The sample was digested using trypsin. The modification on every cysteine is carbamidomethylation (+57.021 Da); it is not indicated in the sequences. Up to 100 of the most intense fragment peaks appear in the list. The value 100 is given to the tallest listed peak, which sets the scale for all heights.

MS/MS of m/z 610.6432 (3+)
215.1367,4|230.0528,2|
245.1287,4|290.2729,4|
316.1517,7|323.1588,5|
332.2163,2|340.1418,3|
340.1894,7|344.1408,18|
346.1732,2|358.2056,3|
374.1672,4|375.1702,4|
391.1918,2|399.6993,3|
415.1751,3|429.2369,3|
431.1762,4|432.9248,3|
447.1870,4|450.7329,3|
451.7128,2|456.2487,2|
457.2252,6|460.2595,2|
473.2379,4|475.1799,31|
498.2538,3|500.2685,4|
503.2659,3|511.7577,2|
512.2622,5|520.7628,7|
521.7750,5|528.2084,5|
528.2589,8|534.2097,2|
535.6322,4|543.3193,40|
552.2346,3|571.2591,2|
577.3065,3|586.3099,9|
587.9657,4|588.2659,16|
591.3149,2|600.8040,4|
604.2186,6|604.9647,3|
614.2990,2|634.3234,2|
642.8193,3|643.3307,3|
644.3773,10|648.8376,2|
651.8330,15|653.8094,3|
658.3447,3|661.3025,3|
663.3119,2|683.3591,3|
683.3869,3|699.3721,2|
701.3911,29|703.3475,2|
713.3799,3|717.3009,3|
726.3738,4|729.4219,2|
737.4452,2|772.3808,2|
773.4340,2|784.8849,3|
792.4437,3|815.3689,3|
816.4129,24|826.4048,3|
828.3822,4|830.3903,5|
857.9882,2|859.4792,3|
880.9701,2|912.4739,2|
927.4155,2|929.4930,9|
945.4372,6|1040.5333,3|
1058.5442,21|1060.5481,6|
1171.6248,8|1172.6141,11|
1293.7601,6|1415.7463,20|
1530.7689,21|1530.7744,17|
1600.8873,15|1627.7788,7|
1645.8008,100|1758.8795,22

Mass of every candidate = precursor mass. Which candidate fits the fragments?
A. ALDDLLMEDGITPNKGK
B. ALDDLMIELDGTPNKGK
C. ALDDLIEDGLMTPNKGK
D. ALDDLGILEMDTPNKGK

B fits best. b and y ions matched in the spectrum: 12 for A, 16 for B, 10 for C and 9 for D.

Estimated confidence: 0.99
Assignments: 543.3193: y5, 644.3773: y6, 701.3911: y7, 816.4129: y8, 929.4930: y9, 1058.5442: y10, 1171.6248: y11, 586.3099: y11 2+, 651.8330: y12 2+, 1415.7463: y13, 1530.7744: y14, 1645.8008: y15, 1758.8795: y16, 415.1751: b4, 528.2589: b5, 772.3808: b7, 429.2369: y4-NH3, 683.3869: y7-H2O, 399.6993: y8-H2O 2+, 912.4739: y9-NH3, 456.2487: y9-H2O 2+, 1040.5333: y10-H2O, 520.7628: y10-H2O 2+, 577.3065: y11-H2O 2+, 642.8193: y12-H2O 2+, 643.3307: y12-NH3 2+, 699.3721: y13-H2O 2+, 1627.7788: y15-H2O, 500.2685: a5, 604.9647: parent-NH3 3+, 245.1287: int. LM, 344.1408: int. LDD, 457.2252: int. LDDL, 473.2379: int. DLMI, 475.1799: int. DDLM